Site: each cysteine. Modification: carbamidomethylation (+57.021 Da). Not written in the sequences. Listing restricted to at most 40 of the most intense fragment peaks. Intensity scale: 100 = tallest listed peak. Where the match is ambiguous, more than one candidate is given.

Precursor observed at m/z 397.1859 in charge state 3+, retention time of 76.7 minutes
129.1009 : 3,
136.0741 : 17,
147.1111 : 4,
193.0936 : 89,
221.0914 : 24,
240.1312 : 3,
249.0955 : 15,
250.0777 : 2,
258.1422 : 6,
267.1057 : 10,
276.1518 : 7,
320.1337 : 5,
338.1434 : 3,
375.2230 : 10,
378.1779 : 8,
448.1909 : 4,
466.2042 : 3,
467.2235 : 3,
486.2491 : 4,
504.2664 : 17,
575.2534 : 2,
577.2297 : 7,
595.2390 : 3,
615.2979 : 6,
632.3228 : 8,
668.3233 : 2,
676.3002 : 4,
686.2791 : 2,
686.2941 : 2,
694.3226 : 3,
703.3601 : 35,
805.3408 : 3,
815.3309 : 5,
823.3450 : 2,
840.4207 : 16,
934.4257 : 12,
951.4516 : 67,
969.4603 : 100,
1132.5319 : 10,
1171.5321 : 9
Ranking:
- GYEHAQEVEK - 99%
Molecular formula: C51H76N14O19
Calculated monoisotopic mass: 1188.5411 Da
Intensity explained: 88%
Backbone bonds with an ion: 9 of 9
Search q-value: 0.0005
Peak identities:
m/z 129.1009: y1-H2O
m/z 136.0741: imm Y
m/z 147.1111: y1
m/z 193.0936: a2
m/z 221.0914: b2
m/z 249.0955: internal EH-H2O
m/z 258.1422: y2-H2O
m/z 267.1057: internal EH
m/z 276.1518: y2
m/z 320.1337: internal EHA-H2O
m/z 338.1434: internal EHA
m/z 375.2230: y3
m/z 378.1779: y9+++
m/z 466.2042: internal EHAQ
m/z 486.2491: y4-H2O
m/z 504.2664: y4
m/z 615.2979: y5-NH3
m/z 632.3228: y5
m/z 686.2941: b6
m/z 703.3601: y6
m/z 815.3309: b7
m/z 840.4207: y7
m/z 951.4516: y8-H2O
m/z 969.4603: y8
m/z 1132.5319: y9

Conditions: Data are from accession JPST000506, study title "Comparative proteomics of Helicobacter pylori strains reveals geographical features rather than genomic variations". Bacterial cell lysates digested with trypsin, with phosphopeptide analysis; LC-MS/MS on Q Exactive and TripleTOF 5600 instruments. Protein cleavage by trypsin.